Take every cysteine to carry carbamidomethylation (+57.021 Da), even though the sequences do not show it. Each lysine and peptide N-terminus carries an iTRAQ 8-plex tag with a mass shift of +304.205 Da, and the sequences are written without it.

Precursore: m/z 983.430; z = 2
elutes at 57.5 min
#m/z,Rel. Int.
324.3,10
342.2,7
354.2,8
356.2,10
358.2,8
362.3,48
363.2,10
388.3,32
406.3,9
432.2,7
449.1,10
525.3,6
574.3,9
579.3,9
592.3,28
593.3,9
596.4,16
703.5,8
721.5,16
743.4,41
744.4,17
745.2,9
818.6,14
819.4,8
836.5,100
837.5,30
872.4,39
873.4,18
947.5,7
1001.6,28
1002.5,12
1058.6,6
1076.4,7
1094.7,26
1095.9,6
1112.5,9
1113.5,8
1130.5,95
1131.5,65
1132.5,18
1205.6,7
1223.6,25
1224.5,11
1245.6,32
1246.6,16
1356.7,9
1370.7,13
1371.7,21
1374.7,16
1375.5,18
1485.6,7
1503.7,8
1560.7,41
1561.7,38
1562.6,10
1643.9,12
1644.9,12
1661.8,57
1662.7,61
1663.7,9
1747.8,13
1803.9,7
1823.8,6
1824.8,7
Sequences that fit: {"TGEEDEEEFFCNR": "90%"}
PTMs: only the fixed ones; Elemental formula: C75[13C]7H120N21[15N]O32S; Matched intensity: 63%; Backbone bonds with an ion: 10 of 12; Protein match: E3 SUMO-protein ligase RanBP2 (Ranbp2, A0A8I5YC36); Neutral mass: 1964.845 Da; Order not fixed by the main ion series: C11-R13
Assignments: b1 406.3; y3-NH3 432.2; y3 449.1; b3-H2O 574.3; y4-NH3 579.3; b3 592.3; b3+i 593.3; y4 596.4; b4-H2O 703.5; b4 721.5; y5 743.4; y5+i 744.4; b5 836.5; b5+i 837.5; y6 872.4; y6+i 873.4; b6-H2O 947.5; y7 1001.6; y7+i 1002.5; b7-H2O 1076.4; y8-H2O 1112.5; y8 1130.5; y8+i 1131.5; b8-H2O 1205.6; b8 1223.6; b8+i 1224.5; y9 1245.6; y9+i 1246.6; b9 1370.7; y10 1374.7; y11-H2O 1485.6; y11 1503.7; y12 1560.7; y12+i 1561.7

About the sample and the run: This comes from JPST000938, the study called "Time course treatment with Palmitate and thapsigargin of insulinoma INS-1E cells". Sample: Rattus rattus. Conditions of this sample: material: INS-1E insulinoma cells; strain: INS-1E. The peptides result from digestion with trypsin. Fragment spectra were generated by CID and measured on LTQ Orbitrap Velos. The fragment scans are low resolution (about ±0.5 m/z).